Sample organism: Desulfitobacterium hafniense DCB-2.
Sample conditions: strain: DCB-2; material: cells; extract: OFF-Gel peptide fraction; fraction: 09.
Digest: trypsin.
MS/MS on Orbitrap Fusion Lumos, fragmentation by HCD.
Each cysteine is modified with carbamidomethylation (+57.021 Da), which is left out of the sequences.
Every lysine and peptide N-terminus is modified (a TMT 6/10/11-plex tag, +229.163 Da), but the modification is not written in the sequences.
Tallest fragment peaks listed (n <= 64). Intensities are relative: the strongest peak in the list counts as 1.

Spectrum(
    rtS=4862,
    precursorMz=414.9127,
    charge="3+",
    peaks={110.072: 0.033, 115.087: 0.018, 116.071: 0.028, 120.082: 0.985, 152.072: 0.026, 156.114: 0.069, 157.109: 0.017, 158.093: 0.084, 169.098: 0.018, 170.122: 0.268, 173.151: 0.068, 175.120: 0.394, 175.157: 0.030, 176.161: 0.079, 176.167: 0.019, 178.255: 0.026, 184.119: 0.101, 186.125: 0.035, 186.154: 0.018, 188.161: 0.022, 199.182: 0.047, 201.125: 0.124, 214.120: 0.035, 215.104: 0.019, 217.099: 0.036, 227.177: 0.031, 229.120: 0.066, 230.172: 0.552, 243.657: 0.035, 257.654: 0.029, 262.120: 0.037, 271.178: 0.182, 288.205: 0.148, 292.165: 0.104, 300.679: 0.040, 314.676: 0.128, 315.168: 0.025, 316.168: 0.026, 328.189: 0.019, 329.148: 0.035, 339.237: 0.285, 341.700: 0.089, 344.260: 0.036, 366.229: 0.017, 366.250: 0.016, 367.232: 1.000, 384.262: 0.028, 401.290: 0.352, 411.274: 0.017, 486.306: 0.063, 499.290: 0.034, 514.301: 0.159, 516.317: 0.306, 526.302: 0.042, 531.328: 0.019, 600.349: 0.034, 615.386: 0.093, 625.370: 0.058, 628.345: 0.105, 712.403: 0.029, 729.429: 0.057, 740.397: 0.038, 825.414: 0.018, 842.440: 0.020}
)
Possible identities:
1. HFNVDILR [0.99]
PTMs: only the fixed ones; Precursor error: +6.4 ppm; Intensity explained: 81%; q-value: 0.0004; Protein's organism: Desulfitobacterium hafniense; Neutral mass: 1241.716 Da
Assigned peaks: 175.120 (y1), 288.205 (y2), 401.290 (y3), 516.317 (y4), 615.386 (y5), 729.429 (y6), 367.232 (b1), 184.119 (b1++), 514.301 (b2), 257.654 (b2++), 628.345 (b3), 314.676 (b3++), 842.440 (b5), 157.109 (y1-H2O), 158.093 (y1-NH3), 271.178 (y2-NH3), 384.262 (y3-NH3), 499.290 (y4-NH3), 712.403 (y6-NH3), 825.414 (b5-NH3), 339.237 (a1), 486.306 (a2), 600.349 (a3), 186.125 (int(NV-CO)), 199.182 (int(IL-CO)), 201.125 (int(DI-CO)), 214.120 (int(NV)), 215.104 (int(VD)), 227.177 (int(IL)), 229.120 (int(DI)), 262.120 (int(FN)), 328.189 (int(VDI)), 329.148 (int(NVD)), 110.072 (imm H), 120.082 (imm F), 230.172 (intact tag)